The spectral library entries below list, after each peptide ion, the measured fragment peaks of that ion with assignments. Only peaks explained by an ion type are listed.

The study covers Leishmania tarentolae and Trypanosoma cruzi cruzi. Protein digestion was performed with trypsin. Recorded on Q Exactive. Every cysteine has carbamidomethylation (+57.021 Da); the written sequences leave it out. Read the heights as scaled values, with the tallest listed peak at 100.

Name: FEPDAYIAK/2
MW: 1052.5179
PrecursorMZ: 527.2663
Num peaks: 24
84.081 4 immonium K-NH3
86.097 7 immonium L/I
102.055 9 immonium E
120.081 100 immonium F
129.102 9 y1-H2O+
130.086 4 y1-NH3+
136.076 3 immonium Y
147.112 6 y1+
185.092 4 int(PD-CO)
213.087 9 int(PD)
218.149 11 y2+
249.123 68 a2+
277.117 18 b2+
284.124 17 int(PDA)
331.232 11 y3+
350.131 3 int(DAY)
389.210 28 y7++
447.187 22 int(PDAY)
463.214 3 int(DAYI)
494.298 6 y4+
560.270 8 int(PDAYI)
565.330 15 y5+
680.358 15 y6+
777.413 44 y7+
Confidence: almost certain, 99%